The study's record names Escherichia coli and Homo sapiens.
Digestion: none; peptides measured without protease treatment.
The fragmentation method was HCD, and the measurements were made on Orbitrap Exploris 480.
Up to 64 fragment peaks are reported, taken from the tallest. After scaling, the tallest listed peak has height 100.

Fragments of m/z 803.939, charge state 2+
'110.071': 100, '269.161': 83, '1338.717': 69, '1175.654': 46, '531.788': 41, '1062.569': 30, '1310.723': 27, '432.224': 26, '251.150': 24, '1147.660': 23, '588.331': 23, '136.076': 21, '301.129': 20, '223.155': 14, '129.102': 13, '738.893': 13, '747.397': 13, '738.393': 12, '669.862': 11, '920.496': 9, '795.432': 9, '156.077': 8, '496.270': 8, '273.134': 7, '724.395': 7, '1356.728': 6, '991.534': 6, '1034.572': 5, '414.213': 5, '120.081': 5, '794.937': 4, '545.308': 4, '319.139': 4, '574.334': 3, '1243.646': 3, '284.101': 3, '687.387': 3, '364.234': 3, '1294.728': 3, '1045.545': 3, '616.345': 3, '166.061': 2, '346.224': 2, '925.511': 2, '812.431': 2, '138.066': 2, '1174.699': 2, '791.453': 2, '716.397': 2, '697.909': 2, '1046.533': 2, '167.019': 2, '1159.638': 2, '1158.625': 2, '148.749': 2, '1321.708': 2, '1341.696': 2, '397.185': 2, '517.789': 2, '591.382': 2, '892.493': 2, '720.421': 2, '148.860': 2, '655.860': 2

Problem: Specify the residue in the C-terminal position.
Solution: L/I = leucine or isoleucine.

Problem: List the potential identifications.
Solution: {"HLIAREAEAAIYHL": 0.99}

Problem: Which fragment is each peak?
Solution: immonium H 110.07, immonium Y 136.08, a2 223.16, b2 251.15, y2 269.16, YH-28 internal 273.13, YH internal 301.13, b3-18 346.22, b3 364.23, y3-18 414.21, y3 432.22, b9(2+) 496.27, b10(2+) 531.79, y4 545.31, b11(2+) 588.33, y5 616.35, b12(2+) 669.86, y6 687.39, b6 720.42, b13(2+) 738.39, b13(2+) 13C 738.89, b7 791.45, precursor-18(2+) 794.94, precursor-17(2+) 795.43, b8 920.50, b9 991.53, a10 1034.57, b10-17 1045.55, b10 1062.57, a11 1147.66, b11-17 1158.63, b11 1175.65, y11 1243.65, a12 1310.72, b12 1338.72, y12 1356.73

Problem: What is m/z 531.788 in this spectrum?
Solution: m/z 531.788 is b10(2+): the first 10 residues (HLIAREAEAA), charge 2+.

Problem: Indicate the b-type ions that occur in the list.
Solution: b2, b3, b6, b7, b8, b9, b10, b11, b12 and b13.

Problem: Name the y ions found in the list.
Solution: y2, y3, y4, y5, y6, y11 and y12.